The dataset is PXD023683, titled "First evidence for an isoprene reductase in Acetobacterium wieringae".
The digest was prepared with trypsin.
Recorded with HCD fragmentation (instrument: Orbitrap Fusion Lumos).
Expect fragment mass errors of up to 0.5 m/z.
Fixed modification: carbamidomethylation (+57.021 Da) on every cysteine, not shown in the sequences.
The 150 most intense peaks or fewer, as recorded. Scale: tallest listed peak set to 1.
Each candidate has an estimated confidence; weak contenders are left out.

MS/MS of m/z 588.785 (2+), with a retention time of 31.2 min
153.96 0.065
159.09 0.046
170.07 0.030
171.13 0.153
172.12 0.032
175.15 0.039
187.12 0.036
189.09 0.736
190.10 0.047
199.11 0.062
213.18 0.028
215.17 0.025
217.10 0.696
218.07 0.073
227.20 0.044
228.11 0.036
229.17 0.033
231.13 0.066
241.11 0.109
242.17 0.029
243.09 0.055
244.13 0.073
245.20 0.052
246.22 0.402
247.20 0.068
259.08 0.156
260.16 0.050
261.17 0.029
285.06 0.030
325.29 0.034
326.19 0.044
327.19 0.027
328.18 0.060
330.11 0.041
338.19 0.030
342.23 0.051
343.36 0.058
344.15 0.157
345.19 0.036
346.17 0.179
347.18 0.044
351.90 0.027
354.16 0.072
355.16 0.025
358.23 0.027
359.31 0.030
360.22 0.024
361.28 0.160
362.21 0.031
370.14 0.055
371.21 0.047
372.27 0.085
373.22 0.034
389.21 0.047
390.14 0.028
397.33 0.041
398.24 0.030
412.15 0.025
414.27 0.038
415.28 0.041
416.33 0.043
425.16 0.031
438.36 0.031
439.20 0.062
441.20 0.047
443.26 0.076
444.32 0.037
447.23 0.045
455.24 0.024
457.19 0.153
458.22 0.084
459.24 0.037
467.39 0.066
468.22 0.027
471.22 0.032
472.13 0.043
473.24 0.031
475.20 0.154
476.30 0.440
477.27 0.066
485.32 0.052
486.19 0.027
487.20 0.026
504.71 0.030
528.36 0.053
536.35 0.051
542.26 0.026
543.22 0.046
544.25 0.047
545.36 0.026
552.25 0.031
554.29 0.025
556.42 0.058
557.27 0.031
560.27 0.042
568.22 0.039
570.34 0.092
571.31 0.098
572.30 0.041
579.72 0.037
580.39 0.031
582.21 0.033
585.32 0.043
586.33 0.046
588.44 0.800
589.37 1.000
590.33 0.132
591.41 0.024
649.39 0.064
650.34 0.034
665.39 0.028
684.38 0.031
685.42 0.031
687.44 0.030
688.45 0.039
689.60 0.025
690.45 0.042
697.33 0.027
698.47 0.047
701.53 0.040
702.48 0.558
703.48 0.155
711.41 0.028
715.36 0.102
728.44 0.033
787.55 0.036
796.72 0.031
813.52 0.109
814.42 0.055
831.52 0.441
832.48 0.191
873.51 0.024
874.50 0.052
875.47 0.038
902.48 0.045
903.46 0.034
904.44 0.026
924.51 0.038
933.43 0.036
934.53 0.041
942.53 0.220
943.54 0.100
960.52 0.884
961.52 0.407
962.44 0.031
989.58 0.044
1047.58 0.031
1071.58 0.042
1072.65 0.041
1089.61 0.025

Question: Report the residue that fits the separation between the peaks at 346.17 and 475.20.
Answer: The step is 129.03; glutamate (E) has residue mass 129.04 and matches it.

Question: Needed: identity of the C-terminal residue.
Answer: K, lysine.

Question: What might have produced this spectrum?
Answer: SEEELLDDVK
Match probability: 99%
Also possible: none close

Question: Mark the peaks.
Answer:
* 960.52 = y8
* 189.09 = a2
* 217.10 = b2
* 702.48 = y6
* 831.52 = y7
* 476.30 = y4
* 961.52 = y8 13C
* 246.22 = y2
* 942.53 = y8-18
* 832.48 = y7 13C
* 346.17 = b3
* 361.28 = y3
* 344.15 = y3-17
* 703.48 = y6 13C
* 475.20 = b4
* 457.19 = b4-18
* 813.52 = y7-18
* 571.31 = y5-18
* 570.34 = b5-18
* 477.27 = y4 13C
* 199.11 = b2-18
* 328.18 = b3-18
* 447.23 = a4
* 1071.58 = y9-18
* 362.21 = y3 13C
* 1089.61 = y9